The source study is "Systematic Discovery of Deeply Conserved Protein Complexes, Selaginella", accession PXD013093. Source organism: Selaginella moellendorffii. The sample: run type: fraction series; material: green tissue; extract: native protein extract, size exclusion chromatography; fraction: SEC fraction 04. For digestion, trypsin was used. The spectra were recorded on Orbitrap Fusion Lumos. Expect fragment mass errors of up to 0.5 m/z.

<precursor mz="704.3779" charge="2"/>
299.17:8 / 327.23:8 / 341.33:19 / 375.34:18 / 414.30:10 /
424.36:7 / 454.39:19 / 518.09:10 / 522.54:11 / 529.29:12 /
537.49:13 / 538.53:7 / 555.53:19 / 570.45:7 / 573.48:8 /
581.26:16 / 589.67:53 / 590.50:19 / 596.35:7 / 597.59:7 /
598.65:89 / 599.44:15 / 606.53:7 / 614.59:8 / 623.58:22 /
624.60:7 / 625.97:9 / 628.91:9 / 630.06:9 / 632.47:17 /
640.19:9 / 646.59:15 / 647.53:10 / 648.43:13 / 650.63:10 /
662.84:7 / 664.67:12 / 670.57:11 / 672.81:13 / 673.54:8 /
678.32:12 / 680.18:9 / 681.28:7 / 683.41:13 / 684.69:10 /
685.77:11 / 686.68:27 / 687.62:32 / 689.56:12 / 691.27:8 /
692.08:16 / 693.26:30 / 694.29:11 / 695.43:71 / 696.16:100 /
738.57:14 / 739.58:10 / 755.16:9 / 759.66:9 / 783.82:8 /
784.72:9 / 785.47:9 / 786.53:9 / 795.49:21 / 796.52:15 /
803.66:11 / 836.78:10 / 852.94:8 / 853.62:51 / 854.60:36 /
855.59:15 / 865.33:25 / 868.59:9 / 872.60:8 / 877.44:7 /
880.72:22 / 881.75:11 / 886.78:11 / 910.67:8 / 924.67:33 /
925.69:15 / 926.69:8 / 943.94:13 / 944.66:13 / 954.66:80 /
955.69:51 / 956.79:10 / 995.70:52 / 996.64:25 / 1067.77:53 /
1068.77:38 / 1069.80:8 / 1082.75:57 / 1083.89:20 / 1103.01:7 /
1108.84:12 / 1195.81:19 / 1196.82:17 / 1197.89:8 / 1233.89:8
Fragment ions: y3 at 375.34, y4 at 522.54, y5 at 623.58, y6 at 738.57, y7 at 853.62, y8 at 954.66, y9 at 1067.77, y10 at 1195.81, y10^2 at 598.65, b3 at 341.33, b4 at 454.39, b5 at 555.53, b6 at 670.57, b11 at 1233.89, y5-NH3 at 606.53, b5-H2O at 537.49, b8-H2O at 868.59, p-H2O^2 at 695.43, y5 13C at 624.60, y7 13C at 854.60, y8 13C at 955.69, y9 13C at 1068.77, y10 13C at 1196.82
Ranked matches:
  LVQLTDDTFSLR 99%
Modified residues: none
Chemical formula: C62H102N16O21
Backbone bonds with an ion: 9 of 11
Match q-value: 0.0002